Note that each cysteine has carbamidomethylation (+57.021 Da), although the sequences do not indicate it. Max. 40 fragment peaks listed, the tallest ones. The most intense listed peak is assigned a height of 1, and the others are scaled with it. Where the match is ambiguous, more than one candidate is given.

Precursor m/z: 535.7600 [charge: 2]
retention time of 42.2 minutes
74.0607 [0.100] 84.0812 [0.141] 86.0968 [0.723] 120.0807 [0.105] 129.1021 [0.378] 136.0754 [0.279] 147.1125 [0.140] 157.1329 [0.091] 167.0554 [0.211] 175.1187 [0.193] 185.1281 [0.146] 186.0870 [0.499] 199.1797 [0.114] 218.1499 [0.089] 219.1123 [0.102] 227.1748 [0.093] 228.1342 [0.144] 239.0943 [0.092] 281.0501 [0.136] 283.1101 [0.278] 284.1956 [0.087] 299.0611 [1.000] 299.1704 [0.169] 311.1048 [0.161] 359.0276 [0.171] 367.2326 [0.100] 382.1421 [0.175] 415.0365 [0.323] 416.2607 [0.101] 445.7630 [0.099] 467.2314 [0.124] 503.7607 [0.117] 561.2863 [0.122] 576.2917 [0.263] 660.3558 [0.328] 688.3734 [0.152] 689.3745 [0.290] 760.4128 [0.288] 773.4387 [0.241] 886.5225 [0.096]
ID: M[Oxidation]YAICGAIR (confidence 99%)
Theoretical neutral mass: 1069.5049 Da
Precursor mass error: +0.5 ppm
Explained intensity: 34%
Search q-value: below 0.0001
Protein: Small ribosomal subunit protein eS21 (A0A7M7IPR2)
Residues: 68-76
Neutral mass: 1069.505 Da
Order not fixed by the main ion series: M1-Y2, G6-I8
Interpreted peaks: y(1) 175.1187, y(4) 416.2607, y(5) 576.2917, y(6) 689.3745, y(7) 760.4128, b(2) 311.1048, b(3) 382.1421, a(2) 283.1101, precursor-CH4SO++ 503.7607, immonium L/I 86.0968, immonium Y 136.0754

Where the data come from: The material is from Nasonia vitripennis. Digestion enzyme: trypsin. Measurements were performed with Q Exactive HF as the instrument.